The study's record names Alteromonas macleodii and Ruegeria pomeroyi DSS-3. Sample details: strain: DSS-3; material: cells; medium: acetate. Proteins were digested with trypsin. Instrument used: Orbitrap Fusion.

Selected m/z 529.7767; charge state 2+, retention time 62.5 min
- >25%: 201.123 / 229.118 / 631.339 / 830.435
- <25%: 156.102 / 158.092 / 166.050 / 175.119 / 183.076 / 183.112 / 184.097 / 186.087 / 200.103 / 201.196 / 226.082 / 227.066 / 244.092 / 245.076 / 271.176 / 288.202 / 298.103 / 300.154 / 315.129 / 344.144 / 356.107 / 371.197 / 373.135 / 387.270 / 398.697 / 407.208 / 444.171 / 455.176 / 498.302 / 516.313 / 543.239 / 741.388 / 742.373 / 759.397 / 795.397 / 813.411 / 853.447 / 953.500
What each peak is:
y1 +R: 175.119
y2 +I: 288.202
y3 +V: 387.270
y4 +E: 516.313
y5 +D: 631.339
y6 +Q: 759.397
y7 +A: 830.435
b2 +DI: 229.118
b3 +A: 300.154
b5 +QD: 543.239
y1-NH3: 158.092
y2-NH3: 271.176
y4-H2O: 498.302
y6-H2O: 741.388
y6-NH3: 742.373
y6-H2O++: 371.197
y7-NH3: 813.411
y7-NH3++: 407.208
a2: 201.123
AQ internal: 200.103
DE-H2O internal: 227.066
QD internal: 244.092
DE internal: 245.076
AQD internal: 315.129
DEV internal: 344.144
QDE internal: 373.135
AQDE internal: 444.171
Possible sequences:
#1 DIAQDEVIR - confident, 99%
Modifications: none; Formula: C44H75N13O17; Share of listed intensity explained: 91%; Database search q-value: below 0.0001; Source protein: 2-hydroxychromene-2-carboxylate isomerase (nahD, Q5LNP5); Protein positions: 124-132; Measured neutral mass: 1057.539 Da; Stretches of unproven order: D1-I2